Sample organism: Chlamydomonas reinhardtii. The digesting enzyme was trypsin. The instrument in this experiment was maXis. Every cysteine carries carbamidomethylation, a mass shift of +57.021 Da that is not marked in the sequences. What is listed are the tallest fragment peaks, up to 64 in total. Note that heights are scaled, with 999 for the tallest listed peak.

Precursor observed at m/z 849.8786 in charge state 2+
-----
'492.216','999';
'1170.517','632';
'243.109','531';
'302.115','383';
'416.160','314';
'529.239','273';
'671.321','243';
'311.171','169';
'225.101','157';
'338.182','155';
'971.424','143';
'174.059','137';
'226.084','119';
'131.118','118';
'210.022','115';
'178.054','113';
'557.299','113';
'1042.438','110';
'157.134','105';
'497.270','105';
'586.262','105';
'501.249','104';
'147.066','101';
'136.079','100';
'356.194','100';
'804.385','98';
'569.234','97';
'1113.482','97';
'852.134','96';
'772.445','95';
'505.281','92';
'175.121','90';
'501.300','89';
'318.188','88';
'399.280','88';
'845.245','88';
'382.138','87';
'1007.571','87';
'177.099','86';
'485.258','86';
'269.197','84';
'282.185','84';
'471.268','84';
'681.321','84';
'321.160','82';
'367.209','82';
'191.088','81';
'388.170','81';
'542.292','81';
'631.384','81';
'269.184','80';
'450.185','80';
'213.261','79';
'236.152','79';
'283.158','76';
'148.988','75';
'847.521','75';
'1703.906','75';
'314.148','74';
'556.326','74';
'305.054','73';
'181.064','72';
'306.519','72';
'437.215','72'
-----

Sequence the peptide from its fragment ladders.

Precursor m/z = 849.8786, charge = 2+, neutral mass = 1697.743 Da.

y series read C-terminus first; origin at water plus a proton (19.018):
y1 175.121: +156.103 = R
y2 338.182: +163.061 = Y
y3 485.258: +147.076 = F
y 671.321: +186.063 = a gap that fits W, or A + D, or E + G (order open)
y 971.424: +300.103 = a gap that fits H + Y, or N + W (order open)
y 1113.482: +142.058 = a gap consistent with A + A
y 1170.517: +57.035 = G
Subtract the last y ion from the whole peptide (MH+): 528.23 = a gap of unknown composition

b series, read from the N-terminus, starting from a proton (1.007):
b1 174.059: +173.052 = M with the terminal +42.01
b2 302.115: +128.056 = Q
b3 416.160: +114.045 = N
b4 529.239: +113.079 = L/I
b5 586.262: +57.023 = G

Sequence with mass gaps: [Acetyl]-MQNLG(142.058 Da)(300.103 Da)(186.063 Da)FYR. Each L may be isoleucine.

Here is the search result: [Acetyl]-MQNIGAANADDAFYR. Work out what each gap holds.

AA accounts for the 142.058 gap (calc. 142.074).
NAD accounts for the 300.103 gap (calc. 300.107).
DA accounts for the 186.063 gap (calc. 186.064).
The peptide's calculated mass is 1697.747 Da.

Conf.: confident, 99%
Explained peaks: 175.121 [y1], 338.182 [y2], 485.258 [y3], 671.321 [y5], 971.424 [y8], 1113.482 [y10], 1170.517 [y11], 174.059 [b1], 302.115 [b2], 416.160 [b3], 529.239 [b4], 586.262 [b5], 321.160 [y2-NH3], 569.234 [b5-NH3], 388.170 [a3], 501.249 [a4], 314.148 [int(GAAN)], 356.194 [int(QNI)]